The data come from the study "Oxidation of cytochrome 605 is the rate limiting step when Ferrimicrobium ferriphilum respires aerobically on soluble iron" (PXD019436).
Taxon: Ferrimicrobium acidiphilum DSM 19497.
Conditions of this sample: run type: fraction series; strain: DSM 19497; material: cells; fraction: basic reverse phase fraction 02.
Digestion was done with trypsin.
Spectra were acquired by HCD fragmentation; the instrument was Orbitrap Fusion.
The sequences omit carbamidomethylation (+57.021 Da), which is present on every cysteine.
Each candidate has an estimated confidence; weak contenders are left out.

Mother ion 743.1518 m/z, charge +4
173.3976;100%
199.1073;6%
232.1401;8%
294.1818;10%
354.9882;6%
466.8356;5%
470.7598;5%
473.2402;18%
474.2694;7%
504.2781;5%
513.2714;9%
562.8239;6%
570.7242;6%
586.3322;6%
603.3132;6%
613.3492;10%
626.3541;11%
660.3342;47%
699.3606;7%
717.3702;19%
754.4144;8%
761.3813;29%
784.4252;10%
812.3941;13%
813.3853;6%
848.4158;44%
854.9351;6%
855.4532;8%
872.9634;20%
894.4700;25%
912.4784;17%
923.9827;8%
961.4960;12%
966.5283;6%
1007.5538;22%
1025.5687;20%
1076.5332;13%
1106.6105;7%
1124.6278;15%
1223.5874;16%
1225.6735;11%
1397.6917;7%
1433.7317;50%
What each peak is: TP internal = 199.1073, y2 = 232.1401, PIFD internal = 473.2402, y4 = 474.2694, b6 = 513.2714, y5 = 603.3132, b7 = 626.3541, y6 = 660.3342, y13²⁺ = 717.3702, b9 = 754.4144, y7 = 761.3813, y8 = 848.4158, y16²⁺ = 872.9634, b11-H2O = 894.4700, b11 = 912.4784, y9 = 961.4960, b12-H2O = 1007.5538, b12 = 1025.5687, y10 = 1076.5332, b13 = 1124.6278, y11 = 1223.5874, b14 = 1225.6735, y13 = 1433.7317
Assignment: VGEGAVIGAGTIVTPTIPIFDLSTGEELGR
Estimated probability: 0.99
Close rivals: none close
Modifications: none | Chemical formula: C132H217N33O44 | Theoretical neutral mass: 2968.5757 Da | Precursor error: +0.8 ppm | Share of listed intensity explained: 64% | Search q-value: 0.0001 | Protein: 2,3,4,5-tetrahydropyridine-2,6-dicarboxylate N-succinyltransferase (dapD, A0A0D8FWR3) | Taxon: Ferrimicrobium acidiphilum | Observed mass: 2968.578 Da